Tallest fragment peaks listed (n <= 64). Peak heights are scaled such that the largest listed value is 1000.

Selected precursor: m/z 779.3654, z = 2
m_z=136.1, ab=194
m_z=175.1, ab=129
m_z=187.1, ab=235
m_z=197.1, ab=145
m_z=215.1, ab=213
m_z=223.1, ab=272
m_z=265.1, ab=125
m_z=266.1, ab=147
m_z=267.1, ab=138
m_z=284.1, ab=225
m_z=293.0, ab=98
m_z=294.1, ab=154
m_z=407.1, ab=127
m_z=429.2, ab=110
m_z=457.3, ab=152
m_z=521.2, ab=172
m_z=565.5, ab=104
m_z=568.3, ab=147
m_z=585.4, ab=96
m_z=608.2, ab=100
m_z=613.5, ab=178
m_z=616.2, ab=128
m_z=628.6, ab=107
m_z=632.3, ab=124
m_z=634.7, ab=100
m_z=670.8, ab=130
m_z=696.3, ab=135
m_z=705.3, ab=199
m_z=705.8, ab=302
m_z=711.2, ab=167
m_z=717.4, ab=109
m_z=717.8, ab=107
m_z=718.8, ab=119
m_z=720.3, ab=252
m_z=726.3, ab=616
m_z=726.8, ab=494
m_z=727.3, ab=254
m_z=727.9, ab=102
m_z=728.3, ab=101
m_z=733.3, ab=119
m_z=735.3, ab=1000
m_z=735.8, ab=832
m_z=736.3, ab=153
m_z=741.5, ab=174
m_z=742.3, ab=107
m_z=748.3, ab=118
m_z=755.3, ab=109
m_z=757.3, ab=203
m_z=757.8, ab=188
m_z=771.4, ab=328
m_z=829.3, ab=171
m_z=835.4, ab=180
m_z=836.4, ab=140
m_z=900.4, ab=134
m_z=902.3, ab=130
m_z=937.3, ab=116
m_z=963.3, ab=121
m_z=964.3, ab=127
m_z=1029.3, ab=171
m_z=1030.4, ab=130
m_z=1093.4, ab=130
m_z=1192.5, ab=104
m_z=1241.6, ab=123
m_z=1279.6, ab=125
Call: LTSYEEWQNLM[+15.9949]K 90%
Modified residues: oxidation on M11
Share of listed intensity explained: 18%
Taxon: Trichodesmium erythraeum
Ions assigned:
294.1,y_2
407.1,y_3
521.2,y_4
835.4,y_6
964.3,y_7
1093.4,y_8
215.1,b_2
632.3,y_5-NH3
197.1,b_2-H2O
284.1,b_3-H2O
705.3,b_6-H2O
187.1,a_2
136.1,imm. Y

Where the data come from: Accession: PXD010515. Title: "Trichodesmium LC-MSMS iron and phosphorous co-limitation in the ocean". Sample from Trichodesmium erythraeum IMS101. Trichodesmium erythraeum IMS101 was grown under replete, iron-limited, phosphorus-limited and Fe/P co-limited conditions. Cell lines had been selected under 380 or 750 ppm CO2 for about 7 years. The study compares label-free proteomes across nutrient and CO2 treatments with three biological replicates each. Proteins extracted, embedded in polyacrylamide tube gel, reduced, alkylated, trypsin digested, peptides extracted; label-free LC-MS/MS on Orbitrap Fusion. Sample details: strain: IMS101. Digestion of the proteins employed trypsin. Recorded on Orbitrap Fusion. MS2 resolution: low (0.5 m/z tolerance).